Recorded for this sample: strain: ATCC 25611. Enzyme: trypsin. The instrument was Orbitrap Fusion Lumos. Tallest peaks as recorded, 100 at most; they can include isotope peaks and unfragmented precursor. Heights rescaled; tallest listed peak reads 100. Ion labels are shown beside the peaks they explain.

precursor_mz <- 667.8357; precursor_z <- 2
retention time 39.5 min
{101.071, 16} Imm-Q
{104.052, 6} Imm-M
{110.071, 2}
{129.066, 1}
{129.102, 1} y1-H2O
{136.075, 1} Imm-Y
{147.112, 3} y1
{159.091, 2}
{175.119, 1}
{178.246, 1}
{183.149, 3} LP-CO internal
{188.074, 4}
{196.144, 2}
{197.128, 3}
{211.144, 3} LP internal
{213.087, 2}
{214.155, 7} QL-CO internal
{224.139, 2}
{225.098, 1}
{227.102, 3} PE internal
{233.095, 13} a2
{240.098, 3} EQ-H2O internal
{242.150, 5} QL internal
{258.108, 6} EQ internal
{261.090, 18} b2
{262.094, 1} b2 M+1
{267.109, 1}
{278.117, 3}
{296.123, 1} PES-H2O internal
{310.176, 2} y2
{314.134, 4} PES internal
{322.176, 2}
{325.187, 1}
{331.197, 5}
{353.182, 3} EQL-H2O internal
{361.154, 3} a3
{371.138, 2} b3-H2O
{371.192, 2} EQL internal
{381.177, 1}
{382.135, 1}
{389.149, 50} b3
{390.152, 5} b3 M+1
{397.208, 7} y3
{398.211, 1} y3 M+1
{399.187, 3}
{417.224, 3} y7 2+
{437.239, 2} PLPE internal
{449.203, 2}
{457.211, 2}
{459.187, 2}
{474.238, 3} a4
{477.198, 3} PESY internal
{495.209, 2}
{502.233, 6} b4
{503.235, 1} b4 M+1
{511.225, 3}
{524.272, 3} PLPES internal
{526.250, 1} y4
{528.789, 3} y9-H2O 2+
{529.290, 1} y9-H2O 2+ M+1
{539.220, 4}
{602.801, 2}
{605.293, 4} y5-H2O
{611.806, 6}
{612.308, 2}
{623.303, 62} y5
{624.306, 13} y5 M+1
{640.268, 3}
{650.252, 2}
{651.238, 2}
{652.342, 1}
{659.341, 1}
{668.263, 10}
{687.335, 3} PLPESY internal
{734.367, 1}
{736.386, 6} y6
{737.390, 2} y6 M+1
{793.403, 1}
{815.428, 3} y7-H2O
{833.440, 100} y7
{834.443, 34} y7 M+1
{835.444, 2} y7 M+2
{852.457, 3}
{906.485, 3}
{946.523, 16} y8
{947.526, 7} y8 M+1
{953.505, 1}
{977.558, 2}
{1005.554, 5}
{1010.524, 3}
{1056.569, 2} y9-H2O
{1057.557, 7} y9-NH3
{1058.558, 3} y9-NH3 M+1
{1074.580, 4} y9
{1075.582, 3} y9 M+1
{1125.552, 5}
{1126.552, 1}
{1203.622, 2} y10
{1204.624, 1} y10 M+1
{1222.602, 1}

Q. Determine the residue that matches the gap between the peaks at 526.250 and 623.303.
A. Subtraction gives 97.053, which matches the residue mass of proline (P) (97.053).

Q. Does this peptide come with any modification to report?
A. Modifications to report: none.

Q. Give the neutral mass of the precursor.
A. By the relation M = (m/z − 1.00728) × 2, M is 1333.657 Da.

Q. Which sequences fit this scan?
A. MEQLPLPESYK
Confidence: 99%